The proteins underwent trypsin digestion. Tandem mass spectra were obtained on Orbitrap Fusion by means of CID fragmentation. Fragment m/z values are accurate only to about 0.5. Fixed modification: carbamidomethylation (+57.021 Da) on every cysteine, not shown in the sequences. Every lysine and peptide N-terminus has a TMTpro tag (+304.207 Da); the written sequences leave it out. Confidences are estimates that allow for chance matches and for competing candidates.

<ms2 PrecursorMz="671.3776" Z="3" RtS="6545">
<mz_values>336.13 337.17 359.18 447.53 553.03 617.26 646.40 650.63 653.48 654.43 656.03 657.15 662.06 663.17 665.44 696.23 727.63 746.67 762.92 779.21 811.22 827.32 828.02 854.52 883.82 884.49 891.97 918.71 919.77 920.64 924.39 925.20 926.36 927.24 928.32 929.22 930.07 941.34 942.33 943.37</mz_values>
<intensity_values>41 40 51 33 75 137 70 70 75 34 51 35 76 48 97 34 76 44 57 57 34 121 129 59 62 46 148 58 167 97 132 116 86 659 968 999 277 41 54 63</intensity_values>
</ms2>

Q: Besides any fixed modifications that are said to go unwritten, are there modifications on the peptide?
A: No, there is none to report.

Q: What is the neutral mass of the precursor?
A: In daltons, 2011.111, from (m/z − 1.00728) × 3.

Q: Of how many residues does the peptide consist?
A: 12 residues.

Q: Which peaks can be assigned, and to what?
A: 359.18 = y3; 553.03 = y7++; 617.26 = y8++; 665.44 = p-H2O+++; 727.63 = b7++; 746.67 = y10++; 762.92 = b8++; 811.22 = y11++; 827.32 = b9++; 919.77 = b11++

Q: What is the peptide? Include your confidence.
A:
  SEEEEKLAELAR - firm

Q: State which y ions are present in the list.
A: y3, y7, y8, y10 and y11.

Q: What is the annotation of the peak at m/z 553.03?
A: The m/z 553.03 peak is y7++, meaning the last 7 residues (KLAELAR), charge 2+.

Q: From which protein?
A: HAUS augmin-like complex subunit 7 (HAUS7, Q99871), residues 209 to 220.